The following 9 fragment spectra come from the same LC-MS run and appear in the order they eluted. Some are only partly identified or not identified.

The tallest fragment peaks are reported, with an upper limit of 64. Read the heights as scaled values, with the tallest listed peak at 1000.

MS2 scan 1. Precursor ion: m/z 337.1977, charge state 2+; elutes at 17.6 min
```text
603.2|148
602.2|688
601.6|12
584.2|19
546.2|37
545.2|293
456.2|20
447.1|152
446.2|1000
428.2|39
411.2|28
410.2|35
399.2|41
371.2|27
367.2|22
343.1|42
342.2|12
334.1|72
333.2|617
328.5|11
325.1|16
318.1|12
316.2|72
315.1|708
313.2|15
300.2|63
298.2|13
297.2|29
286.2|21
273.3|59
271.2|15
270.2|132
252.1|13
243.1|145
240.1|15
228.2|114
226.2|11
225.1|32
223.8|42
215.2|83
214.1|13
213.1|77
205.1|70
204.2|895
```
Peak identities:
y2 +GK: 204.2
y3 +E: 333.2
y4 +I: 446.2
y5 +V: 545.2
y5^2: 273.3
y6 +G: 602.2
b3 +AGV: 228.2
y3-18: 315.1
y4-18: 428.2
y4 iso1: 447.1
y5 iso1: 546.2
y6 iso1: 603.2
Peptide candidates: {"AGVIEGK": 0.85}

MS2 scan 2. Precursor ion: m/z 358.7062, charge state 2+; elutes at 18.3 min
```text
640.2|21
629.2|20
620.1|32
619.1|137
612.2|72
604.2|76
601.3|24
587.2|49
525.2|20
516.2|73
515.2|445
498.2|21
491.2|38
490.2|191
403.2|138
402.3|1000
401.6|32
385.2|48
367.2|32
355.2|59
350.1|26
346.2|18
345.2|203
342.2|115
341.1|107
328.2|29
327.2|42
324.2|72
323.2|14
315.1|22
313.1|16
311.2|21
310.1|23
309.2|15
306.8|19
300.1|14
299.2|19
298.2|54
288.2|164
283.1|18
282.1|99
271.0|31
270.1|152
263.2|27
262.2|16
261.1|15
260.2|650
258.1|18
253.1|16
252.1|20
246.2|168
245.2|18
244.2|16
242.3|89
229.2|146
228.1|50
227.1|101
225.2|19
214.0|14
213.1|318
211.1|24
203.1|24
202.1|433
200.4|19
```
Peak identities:
y2 +AR: 246.2
y3 +V: 345.2
y4 +G: 402.3
y5 +I: 515.2
b2 +SN: 202.1
b3 +I: 315.1
y2-17: 229.2
y3-18: 327.2
b3-17: 298.2
b4-17: 355.2
y4 iso1: 403.2
y5 iso1: 516.2
Peptide candidates: {"SNIGVAR": 0.90}

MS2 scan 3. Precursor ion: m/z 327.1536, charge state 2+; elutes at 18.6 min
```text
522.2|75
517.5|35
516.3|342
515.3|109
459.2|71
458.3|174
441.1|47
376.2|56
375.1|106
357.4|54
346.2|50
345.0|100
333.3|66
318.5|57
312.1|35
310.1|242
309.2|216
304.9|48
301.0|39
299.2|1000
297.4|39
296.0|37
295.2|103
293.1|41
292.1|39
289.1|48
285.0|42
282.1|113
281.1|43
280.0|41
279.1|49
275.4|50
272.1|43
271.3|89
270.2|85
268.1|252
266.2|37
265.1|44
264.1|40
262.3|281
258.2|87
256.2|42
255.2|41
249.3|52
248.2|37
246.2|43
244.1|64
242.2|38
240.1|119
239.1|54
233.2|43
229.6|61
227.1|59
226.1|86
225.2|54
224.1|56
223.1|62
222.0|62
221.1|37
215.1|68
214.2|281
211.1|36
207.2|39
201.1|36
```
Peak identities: no assignments
Peptide candidates: unknown

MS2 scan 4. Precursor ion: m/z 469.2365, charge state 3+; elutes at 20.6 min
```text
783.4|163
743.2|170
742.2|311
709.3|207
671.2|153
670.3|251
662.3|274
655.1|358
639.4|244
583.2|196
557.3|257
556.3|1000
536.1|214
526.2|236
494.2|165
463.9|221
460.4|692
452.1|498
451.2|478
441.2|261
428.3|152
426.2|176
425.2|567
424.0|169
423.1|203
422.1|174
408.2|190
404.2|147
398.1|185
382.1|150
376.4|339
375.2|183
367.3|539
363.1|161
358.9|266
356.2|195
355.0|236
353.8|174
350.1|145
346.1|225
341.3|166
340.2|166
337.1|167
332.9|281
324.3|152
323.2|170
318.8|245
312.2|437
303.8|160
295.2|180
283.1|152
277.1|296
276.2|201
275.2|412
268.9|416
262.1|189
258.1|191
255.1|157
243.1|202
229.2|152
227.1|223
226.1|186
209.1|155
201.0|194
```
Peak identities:
y2 +HR: 312.2
y3 +L: 425.2
y4 +M: 556.3
y5 +V: 655.1
y6 +S: 742.2
b2 +HH: 275.2
b3 +F: 422.1
b4 +N: 536.1
b4^2: 268.9
b5^2 +Q: 332.9
b6^2 +S: 376.4
b3-18: 404.2
b6-18^2: 367.3
y3 iso1: 426.2
y4 iso1: 557.3
y6 iso1: 743.2
Peptide candidates: {"HHFNQSVMLHR": 0.95}

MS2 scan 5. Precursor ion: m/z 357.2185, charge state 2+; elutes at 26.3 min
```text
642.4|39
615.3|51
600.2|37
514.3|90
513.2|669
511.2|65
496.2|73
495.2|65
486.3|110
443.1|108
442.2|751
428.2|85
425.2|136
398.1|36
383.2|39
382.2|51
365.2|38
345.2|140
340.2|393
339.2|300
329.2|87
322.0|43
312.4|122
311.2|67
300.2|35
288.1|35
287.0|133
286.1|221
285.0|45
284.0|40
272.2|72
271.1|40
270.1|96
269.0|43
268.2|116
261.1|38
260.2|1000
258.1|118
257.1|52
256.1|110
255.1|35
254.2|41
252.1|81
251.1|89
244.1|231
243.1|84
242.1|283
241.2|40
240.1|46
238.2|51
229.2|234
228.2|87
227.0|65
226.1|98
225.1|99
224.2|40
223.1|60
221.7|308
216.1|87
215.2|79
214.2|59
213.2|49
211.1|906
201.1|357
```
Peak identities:
y3 +GLR: 345.2
y4 +P: 442.2
y4^2: 221.7
y5 +A: 513.2
b2 +SL: 201.1
b3 +A: 272.2
y2-18: 270.1
y4-17: 425.2
y5-17: 496.2
b3-18: 254.2
a3: 244.1
y4 iso1: 443.1
y5 iso1: 514.3
Peptide candidates: {"SLAPGLR": 0.70}

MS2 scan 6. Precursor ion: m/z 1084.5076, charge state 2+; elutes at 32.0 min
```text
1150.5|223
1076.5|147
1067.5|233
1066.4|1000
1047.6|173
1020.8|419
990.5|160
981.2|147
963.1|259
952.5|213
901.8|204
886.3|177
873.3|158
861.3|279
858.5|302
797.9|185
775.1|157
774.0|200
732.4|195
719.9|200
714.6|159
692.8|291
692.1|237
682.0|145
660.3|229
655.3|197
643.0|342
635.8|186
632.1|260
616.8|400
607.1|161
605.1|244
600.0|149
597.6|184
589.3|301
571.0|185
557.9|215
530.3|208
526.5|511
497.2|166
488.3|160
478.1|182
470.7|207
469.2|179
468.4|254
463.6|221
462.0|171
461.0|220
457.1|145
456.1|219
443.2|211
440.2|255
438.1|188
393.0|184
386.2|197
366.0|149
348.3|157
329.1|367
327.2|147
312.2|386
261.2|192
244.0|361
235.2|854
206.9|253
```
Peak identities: no assignments
Peptide candidates: unassigned

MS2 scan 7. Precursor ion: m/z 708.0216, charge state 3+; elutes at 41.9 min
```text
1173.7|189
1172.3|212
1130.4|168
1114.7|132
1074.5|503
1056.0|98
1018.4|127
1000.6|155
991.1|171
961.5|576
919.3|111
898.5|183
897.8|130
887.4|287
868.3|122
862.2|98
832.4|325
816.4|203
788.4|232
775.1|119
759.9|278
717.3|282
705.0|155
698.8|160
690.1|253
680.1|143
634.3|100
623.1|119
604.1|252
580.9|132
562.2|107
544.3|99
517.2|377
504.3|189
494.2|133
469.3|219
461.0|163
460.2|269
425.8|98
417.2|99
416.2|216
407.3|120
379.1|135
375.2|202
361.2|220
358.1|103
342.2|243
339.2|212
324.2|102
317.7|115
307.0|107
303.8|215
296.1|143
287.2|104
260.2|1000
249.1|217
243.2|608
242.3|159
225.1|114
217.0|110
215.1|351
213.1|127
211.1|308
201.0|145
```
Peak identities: no assignments
Peptide candidates: no peptide assigned

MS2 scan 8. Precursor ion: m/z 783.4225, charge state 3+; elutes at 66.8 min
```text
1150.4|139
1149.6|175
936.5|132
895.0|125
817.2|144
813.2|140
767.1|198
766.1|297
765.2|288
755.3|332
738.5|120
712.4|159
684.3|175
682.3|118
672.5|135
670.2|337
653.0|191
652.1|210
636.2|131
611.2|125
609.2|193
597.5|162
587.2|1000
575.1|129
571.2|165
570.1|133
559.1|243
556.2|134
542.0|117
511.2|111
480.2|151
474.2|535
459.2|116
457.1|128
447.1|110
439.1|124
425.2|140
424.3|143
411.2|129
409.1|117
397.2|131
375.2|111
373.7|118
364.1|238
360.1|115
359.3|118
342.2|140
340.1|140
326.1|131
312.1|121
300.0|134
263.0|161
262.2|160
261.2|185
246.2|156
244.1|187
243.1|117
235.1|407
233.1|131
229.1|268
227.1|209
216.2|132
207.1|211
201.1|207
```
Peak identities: no assignments
Peptide candidates: no reliable match

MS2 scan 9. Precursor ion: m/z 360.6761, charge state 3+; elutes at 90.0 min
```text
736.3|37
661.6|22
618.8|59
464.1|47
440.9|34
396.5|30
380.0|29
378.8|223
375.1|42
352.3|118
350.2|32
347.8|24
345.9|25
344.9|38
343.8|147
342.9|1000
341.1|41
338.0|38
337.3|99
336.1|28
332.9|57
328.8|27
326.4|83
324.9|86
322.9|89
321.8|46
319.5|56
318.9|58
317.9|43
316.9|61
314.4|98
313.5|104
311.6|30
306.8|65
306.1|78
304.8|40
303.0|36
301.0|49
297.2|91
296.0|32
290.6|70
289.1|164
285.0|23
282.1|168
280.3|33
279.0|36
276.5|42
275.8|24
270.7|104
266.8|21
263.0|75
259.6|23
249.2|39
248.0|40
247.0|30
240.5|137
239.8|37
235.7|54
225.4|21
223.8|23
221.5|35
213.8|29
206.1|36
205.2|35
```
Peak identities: no assignments
Peptide candidates: unknown

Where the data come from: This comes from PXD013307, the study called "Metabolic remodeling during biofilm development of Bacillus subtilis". The sample under study is from Bacillus subtilis subsp. subtilis NCIB 3610 = ATCC 6051 = DSM 10. Conditions of this sample: strain: NCIB 3610; material: pellicle biofilm cells; time: 32 h. Enzyme: trypsin. Which fragmentation method? HCD. Fragment masses are of low resolution, good to about 0.5 m/z.